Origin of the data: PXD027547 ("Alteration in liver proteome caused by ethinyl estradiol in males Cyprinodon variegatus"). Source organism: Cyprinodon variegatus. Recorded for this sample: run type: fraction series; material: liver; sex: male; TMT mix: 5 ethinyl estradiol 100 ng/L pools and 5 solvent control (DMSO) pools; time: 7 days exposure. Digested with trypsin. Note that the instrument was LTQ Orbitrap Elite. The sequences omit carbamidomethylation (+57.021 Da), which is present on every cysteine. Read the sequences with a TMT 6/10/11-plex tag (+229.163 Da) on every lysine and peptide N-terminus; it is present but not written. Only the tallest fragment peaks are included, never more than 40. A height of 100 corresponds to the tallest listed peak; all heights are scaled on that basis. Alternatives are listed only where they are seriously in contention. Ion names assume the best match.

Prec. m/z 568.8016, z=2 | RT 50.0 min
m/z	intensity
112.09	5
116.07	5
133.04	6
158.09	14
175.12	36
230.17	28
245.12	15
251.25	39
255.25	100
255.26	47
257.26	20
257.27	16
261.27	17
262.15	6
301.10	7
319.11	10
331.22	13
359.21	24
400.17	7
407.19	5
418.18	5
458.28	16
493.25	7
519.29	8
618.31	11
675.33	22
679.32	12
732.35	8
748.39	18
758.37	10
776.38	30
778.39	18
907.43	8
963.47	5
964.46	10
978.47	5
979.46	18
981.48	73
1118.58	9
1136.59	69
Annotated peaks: 175.12 y1 +R, 262.15 y2 +S, 519.29 y5 +GTV, 679.32 y6 +C, 778.39 y7 +V, 359.21 b1 +E, 458.28 b2 +V, 618.31 b3 +C, 675.33 b4 +G, 776.38 b5 +T, 158.09 y1-NH3, 245.12 y2-NH3, 758.37 b5-H2O, 331.22 a1, 748.39 a5, 1136.59 p, 301.10 internal-CGT-H2O, 319.11 internal-CGT, 418.18 internal-VCGT, 112.09 Imm-R-NH3, 133.04 Imm-C(cam), 230.17 cleaved tag
Leading candidate: EVCGTVSR [near certain]
Elemental formula: C43[13C]4H82N13[15N]O16S
Calculated monoisotopic mass: 1135.5858 Da
Precursor mass error: +2.5 ppm
Share of listed intensity explained: 49%
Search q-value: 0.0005
Precursor neutral mass: 1135.589 Da
Residues the ladder does not order: none